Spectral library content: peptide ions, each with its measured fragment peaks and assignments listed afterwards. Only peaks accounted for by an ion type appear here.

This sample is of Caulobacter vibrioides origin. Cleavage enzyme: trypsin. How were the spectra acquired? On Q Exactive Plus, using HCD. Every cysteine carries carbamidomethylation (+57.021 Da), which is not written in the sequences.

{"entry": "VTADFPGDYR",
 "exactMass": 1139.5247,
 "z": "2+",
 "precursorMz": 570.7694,
 "m_z": [120.081, 136.076, 145.097, 155.081, 173.092, 173.128, 175.119, 183.113, 201.123, 254.149, 270.109, 288.119, 304.145, 338.182, 387.188, 607.284, 754.350, 869.375, 940.417, 1041.463],
 "ab": [330, 135, 68, 39, 129, 655, 213, 333, 410, 70, 48, 213, 54, 1000, 45, 573, 599, 262, 422, 56],
 "label": ["imm(F)", "imm(Y)", "internal-TA-CO", "internal-PG", "internal-TA", "a2", "y1", "b2-H2O", "b2", "b3-H2O", "internal-PGD", "internal-TAD", "y5++", "y2", "b4", "y5", "y6", "y7", "y8", "y9"]}
Posterior probability: 99%